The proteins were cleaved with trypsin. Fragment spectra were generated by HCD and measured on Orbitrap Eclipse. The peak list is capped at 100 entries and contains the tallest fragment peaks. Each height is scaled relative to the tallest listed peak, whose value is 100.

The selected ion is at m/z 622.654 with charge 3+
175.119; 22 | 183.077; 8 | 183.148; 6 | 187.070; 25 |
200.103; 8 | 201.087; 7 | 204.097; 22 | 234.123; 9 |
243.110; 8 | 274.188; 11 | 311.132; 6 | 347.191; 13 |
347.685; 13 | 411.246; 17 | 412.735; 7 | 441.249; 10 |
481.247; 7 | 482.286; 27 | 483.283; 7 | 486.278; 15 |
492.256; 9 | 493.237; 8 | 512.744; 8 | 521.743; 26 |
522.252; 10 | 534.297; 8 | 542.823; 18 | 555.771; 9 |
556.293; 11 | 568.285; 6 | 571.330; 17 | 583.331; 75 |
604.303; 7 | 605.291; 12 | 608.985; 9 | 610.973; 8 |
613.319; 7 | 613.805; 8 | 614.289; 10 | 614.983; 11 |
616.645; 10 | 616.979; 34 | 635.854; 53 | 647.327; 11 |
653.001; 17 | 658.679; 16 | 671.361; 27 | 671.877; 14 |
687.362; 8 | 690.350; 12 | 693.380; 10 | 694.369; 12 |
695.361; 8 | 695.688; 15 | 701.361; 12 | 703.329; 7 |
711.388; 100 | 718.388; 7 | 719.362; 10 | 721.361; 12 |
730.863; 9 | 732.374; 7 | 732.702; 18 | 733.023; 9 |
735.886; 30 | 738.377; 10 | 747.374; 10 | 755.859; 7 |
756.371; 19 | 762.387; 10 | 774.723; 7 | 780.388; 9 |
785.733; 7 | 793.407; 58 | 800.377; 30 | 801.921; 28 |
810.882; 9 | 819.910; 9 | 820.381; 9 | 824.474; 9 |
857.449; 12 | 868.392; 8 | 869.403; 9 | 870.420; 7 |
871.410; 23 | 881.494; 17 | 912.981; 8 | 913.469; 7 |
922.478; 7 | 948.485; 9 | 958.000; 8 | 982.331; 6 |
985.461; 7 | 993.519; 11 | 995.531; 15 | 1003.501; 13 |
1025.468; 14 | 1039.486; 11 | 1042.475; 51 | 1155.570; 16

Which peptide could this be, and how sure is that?
KVQAEDEANGLQTAHVR (confidence 0.99)

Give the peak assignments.
y1 = 175.119, int(AE-18) = 183.077, int(QA) = 200.103, int(AE) = 201.087, int(ANG) = 243.110, y2 = 274.188, y6-18^2 = 347.191, y6-17^2 = 347.685, y3 = 411.246, y7^2 = 412.735, y8^2 = 441.249, y4 = 482.286, b9^2 = 493.237, b10-18^2 = 512.744, b10^2 = 521.743, y5 = 583.331, precursor-18^3 = 616.645, precursor-17^3 = 616.979, y6-18 = 693.380, y6-17 = 694.369, y6 = 711.388, b14-18^2 = 719.362, y14^2 = 755.859, b7 = 800.377, y15-18^2 = 810.882, y15^2 = 819.910, y7 = 824.474, b8 = 871.410, y8 = 881.494, b9 = 985.461, y9 = 995.531, b10-17 = 1025.468, b10 = 1042.475, b11 = 1155.570

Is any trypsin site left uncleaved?
1 skipped, after K1.

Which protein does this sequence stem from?
CAP-Gly domain-containing linker protein 1 isoform X1 (Clip1, A0A9J7GTR7), residues 127 to 143 (not unique: other genes encoding it, 2).